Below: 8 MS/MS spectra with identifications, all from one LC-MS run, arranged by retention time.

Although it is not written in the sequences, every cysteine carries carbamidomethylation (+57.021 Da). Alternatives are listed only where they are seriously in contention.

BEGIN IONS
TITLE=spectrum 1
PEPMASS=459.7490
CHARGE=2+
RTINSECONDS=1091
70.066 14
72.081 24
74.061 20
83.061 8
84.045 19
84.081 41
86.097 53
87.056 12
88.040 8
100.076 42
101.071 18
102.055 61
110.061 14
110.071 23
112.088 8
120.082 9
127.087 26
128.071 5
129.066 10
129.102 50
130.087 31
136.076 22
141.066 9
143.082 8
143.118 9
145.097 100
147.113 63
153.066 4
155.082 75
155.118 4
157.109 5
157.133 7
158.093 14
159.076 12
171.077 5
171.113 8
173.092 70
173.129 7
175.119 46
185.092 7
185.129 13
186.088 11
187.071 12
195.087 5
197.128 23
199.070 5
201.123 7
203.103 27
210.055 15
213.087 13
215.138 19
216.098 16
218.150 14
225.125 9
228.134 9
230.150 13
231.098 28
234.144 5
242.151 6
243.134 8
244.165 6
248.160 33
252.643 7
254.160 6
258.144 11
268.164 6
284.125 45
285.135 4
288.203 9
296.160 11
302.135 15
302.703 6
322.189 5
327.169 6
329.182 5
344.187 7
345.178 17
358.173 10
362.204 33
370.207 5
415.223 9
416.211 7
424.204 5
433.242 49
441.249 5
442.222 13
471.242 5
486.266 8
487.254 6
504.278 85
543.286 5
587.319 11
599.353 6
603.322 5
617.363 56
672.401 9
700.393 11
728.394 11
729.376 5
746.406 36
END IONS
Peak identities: 145.10 is a2 | 504.28 is y5 | 155.08 is b2-H2O | 173.09 is b2 | 147.11 is y1 | 102.06 is immonium E | 617.36 is y6 | 86.10 is immonium L/I | 129.10 is y1-H2O | 433.24 is y4 | 284.13 is b3-H2O | 84.08 is immonium K-NH3 | 746.41 is y7 | 248.16 is y2 | 362.20 is y3 | 130.09 is y1-NH3 | 231.10 is internal TE | 203.10 is internal TE-CO | 74.06 is immonium T | 215.14 is internal EL-CO | 84.05 is immonium E-H2O | 345.18 is y3-NH3 | 216.10 is internal NT | 302.14 is b3 | 158.09 is internal AN-CO | 230.15 is y2-H2O | 185.13 is internal LA | 213.09 is internal TE-H2O | 87.06 is immonium N | 728.39 is y7-H2O | 186.09 is internal AN | 358.17 is internal AANT | 225.13 is internal EL-H2O | 415.22 is b4 | 143.08 is internal AA | 243.13 is internal EL | 486.27 is y5-H2O | 252.64 is y5^2 | 157.13 is internal LA-CO | 416.21 is y4-NH3 | 599.35 is y6-H2O | 487.25 is y5-NH3 | 370.21 is internal LAAN | 729.38 is y7-NH3
Candidate sequences:
1. ATELAANTK: very high, 99%
Bond coverage: 7 of 8; Organism: Caenorhabditis elegans; Observed mass: 917.483 Da

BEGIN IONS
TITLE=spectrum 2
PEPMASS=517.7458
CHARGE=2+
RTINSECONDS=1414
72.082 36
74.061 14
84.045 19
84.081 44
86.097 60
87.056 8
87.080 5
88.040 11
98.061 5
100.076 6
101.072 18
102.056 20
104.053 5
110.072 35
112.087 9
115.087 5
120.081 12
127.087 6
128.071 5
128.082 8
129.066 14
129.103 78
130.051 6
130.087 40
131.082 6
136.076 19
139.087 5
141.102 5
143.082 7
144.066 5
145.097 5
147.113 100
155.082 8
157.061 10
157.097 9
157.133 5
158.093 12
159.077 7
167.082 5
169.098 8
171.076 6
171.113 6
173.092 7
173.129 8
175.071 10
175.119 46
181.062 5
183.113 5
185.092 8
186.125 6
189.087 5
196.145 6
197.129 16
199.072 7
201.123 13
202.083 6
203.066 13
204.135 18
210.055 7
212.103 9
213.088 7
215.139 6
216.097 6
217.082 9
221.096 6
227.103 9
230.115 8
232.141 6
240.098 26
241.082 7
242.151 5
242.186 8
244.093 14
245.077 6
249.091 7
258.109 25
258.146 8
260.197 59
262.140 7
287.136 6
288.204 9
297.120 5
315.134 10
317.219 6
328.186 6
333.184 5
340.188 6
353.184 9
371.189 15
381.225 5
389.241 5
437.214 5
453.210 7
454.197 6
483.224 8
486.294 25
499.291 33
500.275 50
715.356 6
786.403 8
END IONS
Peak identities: 147.11 is y1 | 129.10 is y1-H2O | 86.10 is immonium L/I | 260.20 is y2 | 84.08 is immonium K-NH3 | 130.09 is y1-NH3 | 486.29 is y4 | 102.06 is immonium E | 84.05 is immonium E-H2O | 74.06 is immonium T | 88.04 is immonium D | 87.06 is immonium N | 185.09 is b2-CH4SO | 242.19 is y2-H2O | 786.40 is y7 | 249.09 is b2 | 221.10 is a2 | 715.36 is y6 | 340.19 is internal PEL | 287.14 is internal TAN | 104.05 is immonium M | 389.24 is y3
Candidate sequences:
1. M[+15.9949]TANDPELK: very high, 99%
Bond coverage: 6 of 8; Organism: Caenorhabditis elegans; Observed mass: 1033.477 Da

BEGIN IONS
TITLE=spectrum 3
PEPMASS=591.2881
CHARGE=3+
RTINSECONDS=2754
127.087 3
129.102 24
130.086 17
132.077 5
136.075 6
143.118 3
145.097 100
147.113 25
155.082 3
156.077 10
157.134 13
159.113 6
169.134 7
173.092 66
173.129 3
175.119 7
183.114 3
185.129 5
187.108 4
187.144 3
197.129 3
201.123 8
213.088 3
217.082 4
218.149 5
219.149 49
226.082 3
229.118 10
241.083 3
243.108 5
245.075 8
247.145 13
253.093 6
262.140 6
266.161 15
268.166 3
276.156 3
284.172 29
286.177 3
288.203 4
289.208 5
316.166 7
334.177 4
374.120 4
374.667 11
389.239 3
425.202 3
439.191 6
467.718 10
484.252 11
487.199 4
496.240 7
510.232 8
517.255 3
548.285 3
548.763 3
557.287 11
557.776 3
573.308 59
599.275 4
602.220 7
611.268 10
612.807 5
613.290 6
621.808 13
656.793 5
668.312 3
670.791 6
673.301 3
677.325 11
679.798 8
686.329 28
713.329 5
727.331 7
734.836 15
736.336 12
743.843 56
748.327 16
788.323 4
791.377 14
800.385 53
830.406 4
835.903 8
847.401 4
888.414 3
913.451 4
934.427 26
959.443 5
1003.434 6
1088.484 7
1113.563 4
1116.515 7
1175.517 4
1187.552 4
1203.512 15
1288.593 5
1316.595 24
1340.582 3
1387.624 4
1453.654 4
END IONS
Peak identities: 145.10 is a2 | 173.09 is b2 | 743.84 is y13^2 | 800.39 is y14^2 | 284.17 is y2 | 686.33 is y12^2 | 147.11 is y1 | 129.10 is y1-H2O | 130.09 is y1-NH3 | 266.16 is y2-H2O | 734.84 is y13-H2O^2 | 791.38 is y14-H2O^2 | 157.13 is internal AL-CO | 621.81 is y11^2 | 736.34 is b14-NH3^2 | 557.29 is y10^2 | 677.33 is y12-H2O^2 | 484.25 is y4 | 229.12 is internal LD | 245.08 is internal DE | 201.12 is internal SI | 835.90 is y15^2 | 613.29 is y11-NH3^2 | 1288.59 is b12 | 612.81 is y11-H2O^2 | 185.13 is internal AL | 217.08 is internal ES | 913.45 is y8 | 1113.56 is y10 | 599.28 is y5 | 374.12 is internal DEE | 155.08 is b2-H2O | 286.18 is b3 | 548.29 is y10-H2O^2 | 183.11 is internal SI-H2O | 173.13 is internal SI-CO | 268.17 is b3-H2O
Candidate sequences:
1. TALDEESIARSDAEHK: very high, 99%
Bond coverage: 11 of 15; Organism: Caenorhabditis elegans; Observed mass: 1770.842 Da

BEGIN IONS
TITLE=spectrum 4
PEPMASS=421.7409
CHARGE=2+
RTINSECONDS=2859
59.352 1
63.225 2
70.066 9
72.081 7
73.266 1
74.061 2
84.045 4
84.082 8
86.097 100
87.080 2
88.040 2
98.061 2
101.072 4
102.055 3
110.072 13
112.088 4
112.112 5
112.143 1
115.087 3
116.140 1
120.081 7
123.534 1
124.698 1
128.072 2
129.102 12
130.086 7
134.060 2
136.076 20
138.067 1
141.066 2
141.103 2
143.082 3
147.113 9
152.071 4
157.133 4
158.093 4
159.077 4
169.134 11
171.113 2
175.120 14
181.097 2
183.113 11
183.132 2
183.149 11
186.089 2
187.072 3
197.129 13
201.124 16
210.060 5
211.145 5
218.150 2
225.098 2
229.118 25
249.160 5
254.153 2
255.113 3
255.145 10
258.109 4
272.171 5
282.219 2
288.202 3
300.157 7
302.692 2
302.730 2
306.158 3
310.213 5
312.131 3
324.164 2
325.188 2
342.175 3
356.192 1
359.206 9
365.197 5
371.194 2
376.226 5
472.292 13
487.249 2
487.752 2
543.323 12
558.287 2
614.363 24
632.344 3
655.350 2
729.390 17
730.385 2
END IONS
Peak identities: 86.10 is immonium L/I | 229.12 is b2 | 614.36 is y6 | 729.39 is y7 | 201.12 is a2 | 175.12 is y1 | 472.29 is y4 | 543.32 is y5 | 255.15 is y2-NH3 | 70.07 is immonium P | 359.21 is y3 | 300.16 is b3 | 365.20 is y7^2 | 272.17 is y2 | 159.08 is internal DA-CO | 158.09 is y1-NH3 | 258.11 is internal DAA | 112.09 is immonium R-NH3 | 342.18 is y3-NH3 | 115.09 is internal AA-CO | 187.07 is internal DA | 143.08 is internal AA | 371.19 is b4 | 88.04 is immonium D | 356.19 is y7-H2O^2
Candidate sequences:
1. LDAALSPR: very high, 99%
Bond coverage: 7 of 7; Organism: Caenorhabditis elegans; Observed mass: 841.467 Da

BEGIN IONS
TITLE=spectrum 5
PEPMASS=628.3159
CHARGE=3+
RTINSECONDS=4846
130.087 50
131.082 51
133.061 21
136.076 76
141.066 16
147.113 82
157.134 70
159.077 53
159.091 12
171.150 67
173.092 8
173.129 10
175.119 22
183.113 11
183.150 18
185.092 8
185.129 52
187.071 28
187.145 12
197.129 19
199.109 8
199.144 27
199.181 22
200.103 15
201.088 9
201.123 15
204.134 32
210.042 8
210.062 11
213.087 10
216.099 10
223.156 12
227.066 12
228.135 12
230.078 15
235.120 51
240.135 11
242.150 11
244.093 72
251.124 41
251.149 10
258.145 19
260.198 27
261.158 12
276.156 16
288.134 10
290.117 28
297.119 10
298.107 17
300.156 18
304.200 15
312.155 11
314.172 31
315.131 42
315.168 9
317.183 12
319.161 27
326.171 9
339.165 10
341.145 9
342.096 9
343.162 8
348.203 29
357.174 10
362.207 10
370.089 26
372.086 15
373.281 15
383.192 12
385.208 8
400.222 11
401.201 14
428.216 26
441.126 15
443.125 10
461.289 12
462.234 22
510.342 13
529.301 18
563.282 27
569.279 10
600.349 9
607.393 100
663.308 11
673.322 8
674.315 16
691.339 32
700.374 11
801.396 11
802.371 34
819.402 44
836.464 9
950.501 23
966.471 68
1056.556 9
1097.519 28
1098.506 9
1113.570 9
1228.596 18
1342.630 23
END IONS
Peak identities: 607.39 is y5 | 147.11 is y1 | 136.08 is immonium Y | 157.13 is a2 | 185.13 is b2 | 130.09 is y1-NH3 | 315.13 is internal ADQ | 348.20 is internal PHI | 260.20 is y2 | 428.22 is b4 | 1342.63 is y11 | 950.50 is y8 | 300.16 is b3 | 1228.60 is y10 | 373.28 is y3 | 304.20 is y5^2 | 510.34 is y4 | 461.29 is internal PHII | 187.15 is y3^2 | 400.22 is a4 | 663.31 is y11-NH3^2 | 357.17 is internal DQI | 836.46 is y7 | 1113.57 is y9 | 343.16 is internal IND
Candidate sequences:
1. IADQINDYNNDPHIIK: very high, 99%
Bond coverage: 13 of 15; Organism: Caenorhabditis elegans; Observed mass: 1881.926 Da

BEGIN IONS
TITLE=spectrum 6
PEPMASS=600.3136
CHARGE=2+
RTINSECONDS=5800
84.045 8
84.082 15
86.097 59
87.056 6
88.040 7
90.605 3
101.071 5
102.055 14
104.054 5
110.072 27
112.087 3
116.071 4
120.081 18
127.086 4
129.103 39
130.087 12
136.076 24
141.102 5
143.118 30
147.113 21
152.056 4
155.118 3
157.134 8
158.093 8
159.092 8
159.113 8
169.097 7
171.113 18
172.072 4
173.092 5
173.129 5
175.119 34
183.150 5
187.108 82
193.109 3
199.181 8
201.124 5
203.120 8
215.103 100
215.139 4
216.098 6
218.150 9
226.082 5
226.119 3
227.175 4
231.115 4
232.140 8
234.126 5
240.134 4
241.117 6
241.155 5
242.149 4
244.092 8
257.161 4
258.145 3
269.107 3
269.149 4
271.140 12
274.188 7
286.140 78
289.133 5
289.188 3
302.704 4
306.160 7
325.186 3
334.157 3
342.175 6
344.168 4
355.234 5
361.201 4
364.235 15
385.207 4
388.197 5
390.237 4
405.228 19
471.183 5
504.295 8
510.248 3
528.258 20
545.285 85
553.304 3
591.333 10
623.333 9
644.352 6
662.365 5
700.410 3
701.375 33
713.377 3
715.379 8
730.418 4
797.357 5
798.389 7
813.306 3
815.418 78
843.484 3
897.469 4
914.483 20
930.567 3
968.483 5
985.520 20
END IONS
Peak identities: 215.10 is b2 | 545.29 is y4 | 187.11 is a2 | 286.14 is b3 | 815.42 is y7 | 175.12 is y1 | 701.38 is y6 | 143.12 is internal VA-CO | 985.52 is y9 | 528.26 is y4-NH3 | 914.48 is y8 | 171.11 is internal VA | 271.14 is internal VNG | 159.09 is immonium W | 158.09 is y1-NH3 | 798.39 is y7-NH3 | 88.04 is a1 | 644.35 is y5 | 87.06 is immonium N | 342.18 is internal AVNG | 385.21 is b4 | 344.17 is y2-NH3 | 361.20 is y2 | 172.07 is internal NG | 112.09 is immonium R-NH3 | 258.15 is a3
Candidate sequences:
1. DVAVNGVPSWR: very high, 99%
Bond coverage: 8 of 10; Organism: Caenorhabditis elegans; Observed mass: 1198.613 Da

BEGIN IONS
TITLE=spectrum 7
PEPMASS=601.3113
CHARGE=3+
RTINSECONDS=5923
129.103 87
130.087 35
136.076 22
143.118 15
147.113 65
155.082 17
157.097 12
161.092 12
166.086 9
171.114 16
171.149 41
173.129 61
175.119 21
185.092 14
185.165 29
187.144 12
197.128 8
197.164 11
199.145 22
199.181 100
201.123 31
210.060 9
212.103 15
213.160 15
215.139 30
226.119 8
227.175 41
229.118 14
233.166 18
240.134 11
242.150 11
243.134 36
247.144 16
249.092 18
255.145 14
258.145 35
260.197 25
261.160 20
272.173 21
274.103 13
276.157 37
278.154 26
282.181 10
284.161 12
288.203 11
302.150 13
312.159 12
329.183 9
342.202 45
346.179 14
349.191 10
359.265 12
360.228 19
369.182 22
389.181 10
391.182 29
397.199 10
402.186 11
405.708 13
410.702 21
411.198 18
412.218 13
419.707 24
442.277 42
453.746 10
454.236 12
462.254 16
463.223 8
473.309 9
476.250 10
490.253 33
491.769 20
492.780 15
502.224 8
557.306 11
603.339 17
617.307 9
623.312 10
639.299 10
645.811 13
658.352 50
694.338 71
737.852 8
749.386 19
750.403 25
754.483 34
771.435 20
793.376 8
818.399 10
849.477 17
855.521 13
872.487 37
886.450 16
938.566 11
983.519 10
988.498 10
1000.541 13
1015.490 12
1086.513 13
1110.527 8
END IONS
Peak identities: 199.18 is a2 | 129.10 is y1-H2O | 694.34 is y13^2 | 147.11 is y1 | 227.18 is b2 | 130.09 is y1-NH3 | 278.15 is y2 | 749.39 is y7 | 886.45 is y8 | 645.81 is y12^2 | 302.15 is internal PGF | 1015.49 is y9 | 389.18 is internal SPGF | 349.19 is y3 | 737.85 is y14^2
Candidate sequences:
1. ILTSPGFAEHGETLAMK: very high, 99%
Bond coverage: 10 of 16; Organism: Caenorhabditis elegans; Observed mass: 1800.912 Da

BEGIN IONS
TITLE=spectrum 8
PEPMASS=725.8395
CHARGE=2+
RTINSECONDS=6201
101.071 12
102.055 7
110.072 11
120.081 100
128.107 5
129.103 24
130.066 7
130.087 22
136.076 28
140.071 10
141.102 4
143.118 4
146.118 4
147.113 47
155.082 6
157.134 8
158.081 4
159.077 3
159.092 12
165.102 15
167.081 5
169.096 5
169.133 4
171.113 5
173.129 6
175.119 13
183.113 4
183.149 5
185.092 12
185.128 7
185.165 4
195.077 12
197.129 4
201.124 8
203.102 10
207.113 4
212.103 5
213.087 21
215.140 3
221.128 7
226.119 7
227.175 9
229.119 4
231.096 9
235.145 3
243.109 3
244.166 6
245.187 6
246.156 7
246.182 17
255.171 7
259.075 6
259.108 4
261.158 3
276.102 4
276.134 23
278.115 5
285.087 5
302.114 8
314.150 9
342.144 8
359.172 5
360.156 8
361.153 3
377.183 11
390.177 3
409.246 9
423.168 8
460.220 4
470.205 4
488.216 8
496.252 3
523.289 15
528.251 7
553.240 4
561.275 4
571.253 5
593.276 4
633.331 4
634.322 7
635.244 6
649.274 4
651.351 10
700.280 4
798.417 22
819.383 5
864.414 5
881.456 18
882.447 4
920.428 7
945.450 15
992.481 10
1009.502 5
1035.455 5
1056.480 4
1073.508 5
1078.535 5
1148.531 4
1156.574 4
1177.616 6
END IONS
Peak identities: 120.08 is immonium F | 147.11 is y1 | 136.08 is immonium Y | 129.10 is y1-H2O | 276.13 is internal FQ | 130.09 is y1-NH3 | 798.42 is y6 | 213.09 is b2-H2O | 881.46 is y7-CH4SO | 246.18 is y2 | 523.29 is y4 | 945.45 is y7 | 101.07 is immonium Q | 377.18 is internal TFQ | 651.35 is y5 | 203.10 is a2 | 409.25 is y3 | 231.10 is b2 | 488.22 is b4-H2O | 423.17 is internal FQM[+15.9949] | 360.16 is b3-H2O | 102.06 is a1 | 634.32 is y5-NH3 | 635.24 is b5-H2O | 359.17 is internal TFQ-H2O | 1073.51 is y8 | 278.12 is internal NY | 1056.48 is y8-NH3 | 553.24 is internal FQNY | 276.10 is internal QM[+15.9949] | 1156.57 is y9-CH4SO | 390.18 is internal FQN | 243.11 is internal QN
Candidate sequences:
1. ETFQM[+15.9949]FQNYVK: very high, 99%
Bond coverage: 9 of 10; Organism: Caenorhabditis elegans; Observed mass: 1449.664 Da

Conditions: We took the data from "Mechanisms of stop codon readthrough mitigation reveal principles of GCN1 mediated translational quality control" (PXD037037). Species in the dataset: Caenorhabditis elegans and Homo sapiens. Enzyme used for proteolysis: trypsin. Recorded with HCD fragmentation (instrument: Q Exactive HF).